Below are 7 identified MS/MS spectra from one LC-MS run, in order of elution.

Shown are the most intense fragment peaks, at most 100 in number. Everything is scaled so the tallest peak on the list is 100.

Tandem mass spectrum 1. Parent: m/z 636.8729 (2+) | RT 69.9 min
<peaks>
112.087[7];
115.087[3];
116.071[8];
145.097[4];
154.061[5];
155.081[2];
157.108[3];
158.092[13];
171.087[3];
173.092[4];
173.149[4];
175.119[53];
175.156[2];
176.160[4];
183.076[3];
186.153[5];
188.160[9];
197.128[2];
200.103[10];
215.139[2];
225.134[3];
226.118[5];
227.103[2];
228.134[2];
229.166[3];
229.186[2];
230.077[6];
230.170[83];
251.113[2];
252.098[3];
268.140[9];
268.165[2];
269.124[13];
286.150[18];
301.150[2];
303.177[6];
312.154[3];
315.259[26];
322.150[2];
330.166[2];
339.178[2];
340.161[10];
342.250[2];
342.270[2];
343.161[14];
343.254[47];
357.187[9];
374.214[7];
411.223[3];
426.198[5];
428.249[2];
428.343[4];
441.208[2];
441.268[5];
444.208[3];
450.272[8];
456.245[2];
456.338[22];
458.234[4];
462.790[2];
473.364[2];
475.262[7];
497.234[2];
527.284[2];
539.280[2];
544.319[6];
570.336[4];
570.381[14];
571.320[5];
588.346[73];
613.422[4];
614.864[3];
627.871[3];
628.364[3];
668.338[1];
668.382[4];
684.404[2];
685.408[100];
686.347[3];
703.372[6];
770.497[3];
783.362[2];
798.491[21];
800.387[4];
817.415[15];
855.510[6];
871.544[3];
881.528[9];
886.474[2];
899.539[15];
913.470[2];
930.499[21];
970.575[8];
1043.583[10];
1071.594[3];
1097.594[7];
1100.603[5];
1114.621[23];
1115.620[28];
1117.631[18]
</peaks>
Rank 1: [+229.1629]-LINDLTAQR
Assignment confidence: 0.99
Mods: a TMT 6/10/11-plex tag on the N-terminus
Calculated mass: 1271.7400 Da
Error: -6.9 ppm
Explained intensity: 72%
Neutral mass: 1271.731 Da
Order not fixed by the main ion series: none
Peak labels:
imm R-NH3	112.087
internal-TA-CO	145.097
internal-TA-H2O	155.081
y_1-H2O	157.108
y_1-NH3	158.092
internal-TA	173.092
y_1	175.119
internal-LT-H2O	197.128
internal-AQ	200.103
internal-LT	215.139
internal-IN	228.134
internal-ND	230.077
cleaved tag	230.170
y_2-NH3	286.150
internal-TAQ	301.150
y_2	303.177
internal-DLT-H2O	312.154
a_1	315.259
internal-DLT	330.166
internal-IND	343.161
b_1	343.254
y_3-NH3	357.187
y_3	374.214
a_2	428.343
internal-NDLT	444.208
internal-INDL	456.245
b_2	456.338
y_4-NH3	458.234
y_4	475.262
y_5-H2O	570.336
b_3	570.381
y_5-NH3	571.320
y_5	588.346
parent-H2O++	627.871
parent-NH3++	628.364
b_4-NH3	668.382
b_4	685.408
y_6-NH3	686.347
y_6	703.372
a_5	770.497
b_5	798.491
y_7-NH3	800.387
y_7	817.415
a_6	871.544
b_6-H2O	881.528
b_6	899.539
y_8-NH3	913.470
y_8	930.499
b_7	970.575

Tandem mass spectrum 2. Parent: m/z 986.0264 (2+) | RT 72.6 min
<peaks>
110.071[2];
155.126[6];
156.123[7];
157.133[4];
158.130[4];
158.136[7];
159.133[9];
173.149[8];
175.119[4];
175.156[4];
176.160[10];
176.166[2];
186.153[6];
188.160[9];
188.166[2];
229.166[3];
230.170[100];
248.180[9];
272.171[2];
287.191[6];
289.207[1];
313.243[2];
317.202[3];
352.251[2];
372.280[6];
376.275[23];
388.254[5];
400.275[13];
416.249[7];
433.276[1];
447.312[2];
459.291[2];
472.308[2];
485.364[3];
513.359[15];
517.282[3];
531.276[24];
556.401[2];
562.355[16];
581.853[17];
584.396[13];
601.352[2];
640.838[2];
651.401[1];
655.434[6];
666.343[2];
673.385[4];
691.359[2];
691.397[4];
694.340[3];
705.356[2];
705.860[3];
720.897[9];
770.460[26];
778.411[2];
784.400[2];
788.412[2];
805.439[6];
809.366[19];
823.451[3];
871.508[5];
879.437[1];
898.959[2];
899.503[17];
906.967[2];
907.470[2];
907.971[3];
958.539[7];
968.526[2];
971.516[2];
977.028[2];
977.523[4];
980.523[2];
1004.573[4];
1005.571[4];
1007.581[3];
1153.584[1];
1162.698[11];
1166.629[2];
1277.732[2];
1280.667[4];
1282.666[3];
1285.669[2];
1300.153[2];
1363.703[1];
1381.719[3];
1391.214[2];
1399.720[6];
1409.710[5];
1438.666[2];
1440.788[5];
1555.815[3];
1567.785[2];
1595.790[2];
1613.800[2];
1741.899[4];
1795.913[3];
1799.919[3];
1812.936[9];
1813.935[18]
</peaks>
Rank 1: [+229.1629]-WDYDK[+229.1629]NEWK[+229.1629]
Assignment confidence: 0.99
Mods: a TMT 6/10/11-plex tag on the N-terminus, a TMT 6/10/11-plex tag on K5 and a TMT 6/10/11-plex tag on K9
Calculated mass: 1970.0506 Da
Error: -6.3 ppm
Explained intensity: 48%
Taxon: Equus caballus
Neutral mass: 1970.038 Da
Order not fixed by the main ion series: none
Peak labels:
cleaved tag	230.170
y_1	376.275
a_1	388.254
b_1	416.249
b_2	531.276
y_2	562.355
y_5++	581.853
internal-K[+229.1629]NE	601.352
b_6++	640.838
a_3	666.343
y_3-H2O	673.385
y_3	691.397
b_3	694.340
b_7++	705.356
b_7++ M+1	705.860
y_7++	720.897
y_8++	778.411
y_4-NH3	788.412
y_4	805.439
b_4	809.366
parent-H2O++	977.028
parent-NH3++	977.523
y_5	1162.698
b_5	1166.629
y_6	1277.732
b_6	1280.667
a_7	1381.719
b_7	1409.710
y_7	1440.788
y_8	1555.815
a_8	1567.785
b_8	1595.790

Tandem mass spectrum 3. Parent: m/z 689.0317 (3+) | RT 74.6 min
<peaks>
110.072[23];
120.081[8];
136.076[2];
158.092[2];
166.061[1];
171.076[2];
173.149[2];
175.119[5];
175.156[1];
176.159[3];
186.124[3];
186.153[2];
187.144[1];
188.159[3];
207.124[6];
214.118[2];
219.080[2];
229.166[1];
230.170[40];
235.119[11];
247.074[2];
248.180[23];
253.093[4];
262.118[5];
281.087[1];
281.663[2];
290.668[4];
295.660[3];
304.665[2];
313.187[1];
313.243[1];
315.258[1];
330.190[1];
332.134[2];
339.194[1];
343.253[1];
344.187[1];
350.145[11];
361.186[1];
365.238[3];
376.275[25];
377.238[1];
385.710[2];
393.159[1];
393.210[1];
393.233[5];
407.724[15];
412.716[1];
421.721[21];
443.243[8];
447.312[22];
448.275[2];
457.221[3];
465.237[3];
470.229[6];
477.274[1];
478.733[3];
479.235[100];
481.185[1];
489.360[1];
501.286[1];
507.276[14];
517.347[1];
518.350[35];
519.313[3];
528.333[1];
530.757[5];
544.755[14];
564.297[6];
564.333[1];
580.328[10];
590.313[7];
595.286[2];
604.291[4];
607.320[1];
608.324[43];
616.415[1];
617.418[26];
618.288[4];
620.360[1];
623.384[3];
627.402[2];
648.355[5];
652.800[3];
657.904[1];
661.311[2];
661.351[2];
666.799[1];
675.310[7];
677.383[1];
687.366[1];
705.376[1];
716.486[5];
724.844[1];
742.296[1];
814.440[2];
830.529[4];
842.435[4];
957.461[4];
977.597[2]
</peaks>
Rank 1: [+229.1629]-YNTPHDMFNVVAAK[+229.1629]
Assignment confidence: 0.99
Mods: a TMT 6/10/11-plex tag on the N-terminus and a TMT 6/10/11-plex tag on K14
Calculated mass: 2064.0868 Da
Error: -6.6 ppm
Explained intensity: 77%
Taxon: Equus caballus
Neutral mass: 2064.073 Da
Order not fixed by the main ion series: none
Peak labels:
imm H	110.072
imm F	120.081
imm Y	136.076
internal-NV-CO	186.124
internal-PH-CO	207.124
internal-NV	214.118
internal-DM-CO	219.080
cleaved tag	230.170
internal-PH	235.119
internal-DM	247.074
internal-HD	253.093
internal-FN	262.118
internal-NVV	313.187
internal-PHD	350.145
internal-FNV	361.186
a_1	365.238
y_1	376.275
internal-MFN	393.159
b_1	393.233
b_5-H2O++	412.716
b_5++	421.721
y_2	447.312
b_6-H2O++	470.229
b_6++	479.235
internal-PHDM	481.185
b_2	507.276
y_3	518.350
b_7++	544.755
a_3	580.328
b_3-H2O	590.313
b_3	608.324
y_4	617.418
b_8++	618.288
b_9-NH3++	666.799
b_9++	675.310
a_4	677.383
b_4-H2O	687.366
b_4	705.376
y_5	716.486
b_10++	724.844
internal-PHDMFN	742.296
a_5	814.440
y_6	830.529
b_5	842.435
b_6	957.461
y_7	977.597

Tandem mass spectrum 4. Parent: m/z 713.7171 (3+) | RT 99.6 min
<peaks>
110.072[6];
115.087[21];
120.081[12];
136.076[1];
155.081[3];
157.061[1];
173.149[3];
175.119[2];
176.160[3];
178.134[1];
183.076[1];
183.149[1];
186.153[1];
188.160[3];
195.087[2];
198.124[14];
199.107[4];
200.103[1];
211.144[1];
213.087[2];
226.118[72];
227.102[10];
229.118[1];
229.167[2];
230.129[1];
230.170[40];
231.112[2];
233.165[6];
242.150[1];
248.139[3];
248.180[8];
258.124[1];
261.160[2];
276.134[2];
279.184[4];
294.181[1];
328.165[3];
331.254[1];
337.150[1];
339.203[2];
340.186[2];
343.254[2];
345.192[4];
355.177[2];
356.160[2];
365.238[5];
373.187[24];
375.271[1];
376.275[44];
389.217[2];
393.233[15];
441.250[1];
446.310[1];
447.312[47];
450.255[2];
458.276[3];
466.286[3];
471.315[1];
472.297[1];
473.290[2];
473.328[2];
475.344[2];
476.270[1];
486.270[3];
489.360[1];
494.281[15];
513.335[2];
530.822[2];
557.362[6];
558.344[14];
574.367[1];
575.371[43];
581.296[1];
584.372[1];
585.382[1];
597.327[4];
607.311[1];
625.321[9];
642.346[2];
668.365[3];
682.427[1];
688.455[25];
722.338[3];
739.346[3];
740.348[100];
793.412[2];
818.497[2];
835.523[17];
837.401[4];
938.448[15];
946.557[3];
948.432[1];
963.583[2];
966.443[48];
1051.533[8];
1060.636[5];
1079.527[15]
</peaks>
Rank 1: [+229.1629]-YTMDPELPQFIQAK[+229.1629]
Assignment confidence: 0.99
Mods: a TMT 6/10/11-plex tag on the N-terminus and a TMT 6/10/11-plex tag on K14
Calculated mass: 2138.1488 Da
Error: -9.0 ppm
Explained intensity: 85%
Taxon: Equus caballus
Neutral mass: 2138.129 Da
Order not fixed by the main ion series: none
Peak labels:
imm F	120.081
imm Y	136.076
internal-LP-CO	183.149
internal-PQ-CO	198.124
internal-PE-CO	199.107
internal-QA	200.103
internal-LP	211.144
internal-DP	213.087
internal-PQ	226.118
internal-PE	227.102
cleaved tag	230.170
internal-FI-CO	233.165
internal-IQ	242.150
internal-QF-CO	248.139
internal-FI	261.160
internal-QF	276.134
internal-LPQ	339.203
internal-PEL	340.186
a_1	365.238
internal-PQF	373.187
y_1	376.275
internal-QFI	389.217
b_1	393.233
y_2	447.312
a_2	466.286
b_2-H2O	476.270
internal-LPQF	486.270
b_2	494.281
y_7++	530.822
y_3-H2O	557.362
y_3-NH3	558.344
y_3	575.371
a_3	597.327
b_3-H2O	607.311
b_3	625.321
y_4	688.455
b_4-H2O	722.338
b_4	740.348
y_5-NH3	818.497
y_5	835.523
b_5	837.401
a_6	938.448
y_6-NH3	946.557
b_6-H2O	948.432
y_6	963.583
b_6	966.443
a_7	1051.533
y_7	1060.636
b_7	1079.527

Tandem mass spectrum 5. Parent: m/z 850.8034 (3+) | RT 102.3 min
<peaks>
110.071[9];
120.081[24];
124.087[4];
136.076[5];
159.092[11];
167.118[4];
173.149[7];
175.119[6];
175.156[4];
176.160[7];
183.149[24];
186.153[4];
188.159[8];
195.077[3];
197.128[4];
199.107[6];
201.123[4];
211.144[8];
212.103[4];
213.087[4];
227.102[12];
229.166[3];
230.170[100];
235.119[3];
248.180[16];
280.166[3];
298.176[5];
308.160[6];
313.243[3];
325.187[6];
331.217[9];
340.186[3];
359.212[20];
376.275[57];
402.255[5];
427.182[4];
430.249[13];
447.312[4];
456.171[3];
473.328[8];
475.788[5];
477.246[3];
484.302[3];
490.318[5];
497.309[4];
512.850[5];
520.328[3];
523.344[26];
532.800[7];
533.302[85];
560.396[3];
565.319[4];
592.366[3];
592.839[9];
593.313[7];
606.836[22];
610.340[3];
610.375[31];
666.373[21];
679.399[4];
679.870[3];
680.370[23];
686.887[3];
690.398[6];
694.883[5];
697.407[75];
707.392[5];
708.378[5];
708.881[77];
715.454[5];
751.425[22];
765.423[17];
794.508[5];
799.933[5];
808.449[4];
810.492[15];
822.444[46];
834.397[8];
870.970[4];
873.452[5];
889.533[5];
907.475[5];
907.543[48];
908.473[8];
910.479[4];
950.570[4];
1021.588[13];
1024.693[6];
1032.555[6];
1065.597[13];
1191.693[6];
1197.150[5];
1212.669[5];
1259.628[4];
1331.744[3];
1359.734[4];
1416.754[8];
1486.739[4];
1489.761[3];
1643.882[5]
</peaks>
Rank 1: [+229.1629]-EAYK[+229.1629]DFFGINPISSFK[+229.1629]
Assignment confidence: 0.99
Mods: a TMT 6/10/11-plex tag on the N-terminus, a TMT 6/10/11-plex tag on K4 and a TMT 6/10/11-plex tag on K16
Calculated mass: 2549.4138 Da
Error: -10.0 ppm
Explained intensity: 72%
Taxon: Equus caballus
Neutral mass: 2549.388 Da
Order not fixed by the main ion series: none
Peak labels:
imm F	120.081
imm Y	136.076
internal-PI-CO	183.149
internal-IS	201.123
internal-PI	211.144
internal-NP	212.103
cleaved tag	230.170
internal-PIS-H2O	280.166
internal-PIS	298.176
internal-INP	325.187
a_1	331.217
b_1	359.212
y_1	376.275
a_2	402.255
b_2	430.249
b_4++	475.788
y_2	523.344
b_5++	533.302
a_3	565.319
y_3-H2O	592.366
b_3	593.313
b_6++	606.836
y_3	610.375
y_4-H2O	679.399
b_7++	680.370
y_4	697.407
internal-AYK[+229.1629]D	707.392
b_8++	708.881
b_9++	765.423
y_5	810.492
b_10++	822.444
b_11++	870.970
y_6-H2O	889.533
y_6	907.543
b_4	950.570
y_7	1021.588
b_5	1065.597
y_9	1191.693
b_6	1212.669
a_7	1331.744
b_7	1359.734
b_8	1416.754
b_10	1643.882

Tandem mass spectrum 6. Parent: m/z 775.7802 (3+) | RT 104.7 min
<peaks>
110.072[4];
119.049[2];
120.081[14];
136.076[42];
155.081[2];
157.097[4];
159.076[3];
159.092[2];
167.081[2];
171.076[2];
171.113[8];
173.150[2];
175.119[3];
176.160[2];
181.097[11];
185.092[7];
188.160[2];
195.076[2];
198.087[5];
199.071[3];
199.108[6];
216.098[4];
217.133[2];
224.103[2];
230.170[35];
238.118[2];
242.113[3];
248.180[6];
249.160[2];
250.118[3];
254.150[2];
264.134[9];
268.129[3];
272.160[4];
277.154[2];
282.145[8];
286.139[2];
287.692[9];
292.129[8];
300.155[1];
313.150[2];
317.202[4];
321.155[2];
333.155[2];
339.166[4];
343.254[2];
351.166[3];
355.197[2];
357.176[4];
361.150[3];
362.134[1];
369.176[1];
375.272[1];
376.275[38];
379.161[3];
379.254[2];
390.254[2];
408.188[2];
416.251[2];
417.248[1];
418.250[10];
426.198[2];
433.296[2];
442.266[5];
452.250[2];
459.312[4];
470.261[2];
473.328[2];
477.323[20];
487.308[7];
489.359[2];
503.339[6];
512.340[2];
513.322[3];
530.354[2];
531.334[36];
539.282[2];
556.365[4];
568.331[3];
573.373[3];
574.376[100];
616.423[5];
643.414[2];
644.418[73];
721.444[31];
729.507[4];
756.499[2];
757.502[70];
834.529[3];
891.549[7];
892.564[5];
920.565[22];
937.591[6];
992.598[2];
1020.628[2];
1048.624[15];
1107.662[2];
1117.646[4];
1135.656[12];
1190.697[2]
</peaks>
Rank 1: [+229.1629]-STLLLYQSPTTGLFPTK[+229.1629]
Assignment confidence: 0.99
Mods: a TMT 6/10/11-plex tag on the N-terminus and a TMT 6/10/11-plex tag on K17
Calculated mass: 2324.3397 Da
Error: -9.0 ppm
Explained intensity: 86%
Taxon: Equus caballus
Neutral mass: 2324.319 Da
Order not fixed by the main ion series: P9-T10
Peak labels:
imm F	120.081
imm Y	136.076
internal-SP-CO	157.097
internal-TG	159.076
internal-SP-H2O	167.081
internal-GL	171.113
internal-PT-H2O	181.097
internal-SP	185.092
internal-QS-H2O	198.087
internal-PT	199.108
internal-QS	216.098
cleaved tag	230.170
internal-LY-CO	249.160
internal-TGL-H2O	254.150
internal-YQ-CO	264.134
internal-SPT-H2O	268.129
internal-TGL	272.160
internal-LY	277.154
internal-PTT-H2O	282.145
internal-SPT	286.139
y_3++	287.692
internal-YQ	292.129
internal-PTT	300.155
internal-QSP	313.150
b_1	317.202
internal-PTTG	357.176
internal-YQS-H2O	361.150
y_1	376.275
internal-YQS	379.161
a_2	390.254
b_2	418.250
y_2-H2O	459.312
internal-PTTGL	470.261
y_2	477.323
a_3	503.339
b_3-H2O	513.322
b_3	531.334
y_3-H2O	556.365
y_3	574.376
a_4	616.423
b_4	644.418
y_4	721.444
a_5	729.507
b_5	757.502
y_5	834.529
y_6	891.549
a_6	892.564
b_6	920.565
y_7	992.598
a_7	1020.628
b_7	1048.624
a_8	1107.662
b_8-H2O	1117.646
b_8	1135.656
y_9	1190.697

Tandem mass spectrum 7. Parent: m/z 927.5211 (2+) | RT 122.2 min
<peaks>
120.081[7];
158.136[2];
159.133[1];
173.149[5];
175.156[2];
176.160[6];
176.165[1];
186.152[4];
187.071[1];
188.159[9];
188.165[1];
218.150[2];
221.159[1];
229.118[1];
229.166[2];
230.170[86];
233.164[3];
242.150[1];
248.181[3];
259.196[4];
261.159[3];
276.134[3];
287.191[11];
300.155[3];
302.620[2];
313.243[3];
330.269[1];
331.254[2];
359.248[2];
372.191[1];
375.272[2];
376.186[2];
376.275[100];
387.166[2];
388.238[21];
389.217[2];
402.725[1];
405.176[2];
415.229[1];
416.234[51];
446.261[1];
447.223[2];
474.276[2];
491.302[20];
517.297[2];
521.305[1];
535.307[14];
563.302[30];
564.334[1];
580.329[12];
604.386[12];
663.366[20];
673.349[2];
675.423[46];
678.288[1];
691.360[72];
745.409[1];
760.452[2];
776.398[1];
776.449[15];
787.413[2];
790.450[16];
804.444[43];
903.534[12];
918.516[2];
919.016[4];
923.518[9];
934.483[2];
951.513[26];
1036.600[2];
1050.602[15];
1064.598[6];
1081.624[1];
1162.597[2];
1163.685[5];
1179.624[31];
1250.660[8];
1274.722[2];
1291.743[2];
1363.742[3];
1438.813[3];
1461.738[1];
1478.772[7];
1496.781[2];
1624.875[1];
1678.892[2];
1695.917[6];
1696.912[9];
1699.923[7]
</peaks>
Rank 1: [+229.1629]-GEFQLFLDALDK[+229.1629]
Assignment confidence: 0.99
Mods: a TMT 6/10/11-plex tag on the N-terminus and a TMT 6/10/11-plex tag on K12
Calculated mass: 1853.0340 Da
Error: -3.4 ppm
Explained intensity: 88%
Neutral mass: 1853.028 Da
Order not fixed by the main ion series: none
Peak labels:
imm F	120.081
internal-DA	187.071
internal-LD	229.118
cleaved tag	230.170
internal-LF-CO	233.164
internal-QL	242.150
a_1	259.196
internal-LF	261.159
internal-FQ	276.134
b_1	287.191
internal-LDA	300.155
y_1-NH3	359.248
internal-FLD	376.186
y_1	376.275
internal-EFQ-H2O	387.166
a_2	388.238
internal-FQL	389.217
internal-EFQ	405.176
b_2	416.234
internal-FLDA	447.223
y_2-NH3	474.276
y_2	491.302
y_7-NH3++	517.297
a_3	535.307
b_3	563.302
y_3	604.386
a_4	663.366
b_4-H2O	673.349
y_4	675.423
b_4	691.360
a_5	776.449
b_5-NH3	787.413
y_5	790.450
b_5	804.444
y_6	903.534
parent-H2O++	918.516
parent-NH3++	919.016
a_6	923.518
b_6-NH3	934.483
b_6	951.513
a_7	1036.600
y_7	1050.602
b_7	1064.598
b_8-NH3	1162.597
y_8	1163.685
b_8	1179.624
b_9	1250.660
y_9-NH3	1274.722
y_9	1291.743
b_10	1363.742
y_10	1438.813
b_11-NH3	1461.738
b_11	1478.772

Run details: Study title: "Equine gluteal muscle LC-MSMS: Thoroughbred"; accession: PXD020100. The analysed material came from Equus caballus. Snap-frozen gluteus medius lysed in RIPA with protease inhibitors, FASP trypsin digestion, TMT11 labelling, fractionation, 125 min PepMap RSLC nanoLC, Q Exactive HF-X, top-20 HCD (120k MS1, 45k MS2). Sample conditions: strain: Thoroughbred; material: gluteus medius muscle; mixed groups: 5 RER-susceptible and 5 control horses in one TMT11 multiplex. The sample was digested using trypsin.